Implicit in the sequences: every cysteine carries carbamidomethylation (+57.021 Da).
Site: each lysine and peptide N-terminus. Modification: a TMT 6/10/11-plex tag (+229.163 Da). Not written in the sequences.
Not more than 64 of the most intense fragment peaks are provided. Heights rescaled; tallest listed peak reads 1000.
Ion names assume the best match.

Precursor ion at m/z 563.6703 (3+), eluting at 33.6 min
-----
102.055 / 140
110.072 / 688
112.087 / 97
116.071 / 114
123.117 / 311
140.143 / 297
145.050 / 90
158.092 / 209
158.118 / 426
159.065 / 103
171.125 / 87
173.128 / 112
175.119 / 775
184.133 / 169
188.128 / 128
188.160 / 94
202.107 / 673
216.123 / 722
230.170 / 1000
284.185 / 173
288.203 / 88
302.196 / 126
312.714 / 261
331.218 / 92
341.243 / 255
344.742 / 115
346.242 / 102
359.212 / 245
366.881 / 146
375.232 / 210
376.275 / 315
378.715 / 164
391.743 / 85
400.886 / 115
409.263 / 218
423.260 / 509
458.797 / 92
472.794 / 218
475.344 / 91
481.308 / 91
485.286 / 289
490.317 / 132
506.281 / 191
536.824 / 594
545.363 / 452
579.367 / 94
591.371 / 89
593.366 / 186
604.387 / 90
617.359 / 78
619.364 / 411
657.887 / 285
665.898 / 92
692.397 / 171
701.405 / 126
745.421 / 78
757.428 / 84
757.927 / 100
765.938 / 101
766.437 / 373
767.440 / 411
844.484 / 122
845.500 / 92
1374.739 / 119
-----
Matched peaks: 175.119 y1; 288.203 y2; 375.232 y3; 617.359 y5; 745.421 y6; 844.484 y7; 665.898 y9^2; 359.212 b1; 423.260 b3^2; 472.794 b4^2; 536.824 b5^2; 593.366 b6^2; 657.887 b7^2; 701.405 b8^2; 158.092 y1-NH3; 692.397 b8-H2O^2; 331.218 a1; 102.055 immonium E; 112.087 immonium R-NH3; 230.170 cleaved tag
Peptide call: EKEVQLESLR (confidence 0.99)
Mods: only the fixed ones | Chemical formula: C68[13C]8H131N17[15N]2O23 | Calculated monoisotopic mass: 1687.9874 Da | Mass error: +1.0 ppm | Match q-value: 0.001 | Species: Mus musculus | Neutral mass: 1687.989 Da

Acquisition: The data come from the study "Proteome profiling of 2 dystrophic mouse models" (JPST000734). The sample comes from Mus musculus. Sample details: strain: C57BL/6 background; material: tibialis anterior muscle; health: mixed: healthy and Duchenne muscular dystrophy models; multiplexed genotypes: wild type, mdx, mdx52 (3 mice each); fraction: IEF fraction 64. The protease used was trypsin. Spectra from Q Exactive, fragmentation method HCD.